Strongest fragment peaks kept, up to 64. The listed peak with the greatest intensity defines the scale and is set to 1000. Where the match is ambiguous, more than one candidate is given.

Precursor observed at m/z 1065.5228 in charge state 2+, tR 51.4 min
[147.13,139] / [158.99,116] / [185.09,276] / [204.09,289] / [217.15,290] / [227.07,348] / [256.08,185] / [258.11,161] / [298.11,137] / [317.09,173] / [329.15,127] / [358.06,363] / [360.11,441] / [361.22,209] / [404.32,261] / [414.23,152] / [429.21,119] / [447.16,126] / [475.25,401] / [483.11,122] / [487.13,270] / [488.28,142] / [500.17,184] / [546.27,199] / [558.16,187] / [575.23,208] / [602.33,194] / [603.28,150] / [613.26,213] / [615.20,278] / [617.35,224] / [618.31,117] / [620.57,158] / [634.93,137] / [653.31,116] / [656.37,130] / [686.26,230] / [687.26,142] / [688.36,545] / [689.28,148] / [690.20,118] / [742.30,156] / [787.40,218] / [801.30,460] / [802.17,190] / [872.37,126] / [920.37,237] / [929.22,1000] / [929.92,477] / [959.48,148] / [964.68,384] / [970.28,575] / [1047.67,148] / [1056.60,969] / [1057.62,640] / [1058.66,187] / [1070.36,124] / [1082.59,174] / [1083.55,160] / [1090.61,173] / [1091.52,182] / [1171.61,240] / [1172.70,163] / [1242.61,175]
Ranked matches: {"TTAPEMEQADPTAVAAAASIGK": "99%"}
Modified residues: none
Monoisotopic mass: 2129.0310 Da
Backbone bonds with an ion: 14 of 21
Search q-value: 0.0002
From protein: Eisosome protein SEG1 (SEG1, Q04279)
Location: 6-27
Taxon: Saccharomyces cerevisiae
Stretches of unproven order: P4-E5, M6-Q8, D10-A13
Peak annotations: 147.13 [y1+], 185.09 [b2-H2O+], 204.09 [y2+], 256.08 [b3-H2O+], 317.09 [y3+], 404.32 [y4+], 475.25 [y5+], 500.17 [b5+], 546.27 [y6+], 613.26 [b6-H2O+], 617.35 [y7+], 618.31 [y7+ M+1], 688.36 [y8+], 689.28 [y8+ M+1], 742.30 [b7-H2O+], 787.40 [y9+], 929.22 [y19++], 959.48 [b9+ or y11+], 964.68 [y20++], 1171.61 [y13+], 1172.70 [y13+ M+1], 1242.61 [y14+]

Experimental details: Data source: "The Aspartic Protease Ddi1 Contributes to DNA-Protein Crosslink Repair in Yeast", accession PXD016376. Species of origin: Saccharomyces cerevisiae. The study asks whether the conserved aspartic protease Ddi1 helps repair DNA-protein crosslinks in budding yeast. Chromatin from yeast lacking WSS1 and DDI1, complemented with either wild-type DDI1 or the protease-dead ddi1-D220A and treated with hydroxyurea, was compared by SILAC proteomics. Digestion protease: trypsin. Precursors were fragmented using HCD; instrument: Orbitrap Fusion. Fragment m/z values are accurate only to about 0.5.